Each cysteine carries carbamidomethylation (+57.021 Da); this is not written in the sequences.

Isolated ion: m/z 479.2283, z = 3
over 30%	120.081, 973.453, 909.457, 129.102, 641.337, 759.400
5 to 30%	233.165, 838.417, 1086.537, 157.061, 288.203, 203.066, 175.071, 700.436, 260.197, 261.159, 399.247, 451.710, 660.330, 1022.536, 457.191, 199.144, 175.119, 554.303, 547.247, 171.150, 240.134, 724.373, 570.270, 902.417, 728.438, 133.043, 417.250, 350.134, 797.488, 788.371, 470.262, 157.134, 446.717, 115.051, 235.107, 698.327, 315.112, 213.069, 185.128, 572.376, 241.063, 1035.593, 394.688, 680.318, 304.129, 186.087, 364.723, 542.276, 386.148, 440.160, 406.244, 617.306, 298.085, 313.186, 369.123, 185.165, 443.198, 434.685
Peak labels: y1 (175.119); y2 (288.203); y3 (417.250); y4 (554.303); y5 (641.337); y6 (788.371); y6++ (394.688); y7 (902.417); y7++ (451.710); y8 (973.453); y9 (1086.537); y10++ (617.306); b2 (203.066); b3 (350.134); y6-CH4SO (724.373); y7-CH4SO (838.417); y7-NH3++ (443.198); y8-CH4SO (909.457); y9-CH4SO (1022.536); a2 (175.071); immonium F (120.081)
Putative peptide: SDFLANM(+15.99)SHEIR (0.99)
Theoretical neutral mass: 1434.6562 Da
Precursor mass error: +4.8 ppm
Bonds covered: 10 of 11
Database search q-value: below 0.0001
Source protein: Histidine kinase group protein (SMACR_06862, A0A8S8ZS17)
Protein positions: 397-408
Protein's organism: Sordaria macrospora
Observed mass: 1434.663 Da

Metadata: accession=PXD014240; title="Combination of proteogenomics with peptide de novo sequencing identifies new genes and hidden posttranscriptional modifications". The material is from Sordaria macrospora. The sample: strain: R19027 (wild type); genotype: wild type; genome: PRJNA391581; material: mycelium; time: 7 days; medium: BMM liquid medium; method: trypsin digestion, pH 8. Digestion of the proteins employed trypsin.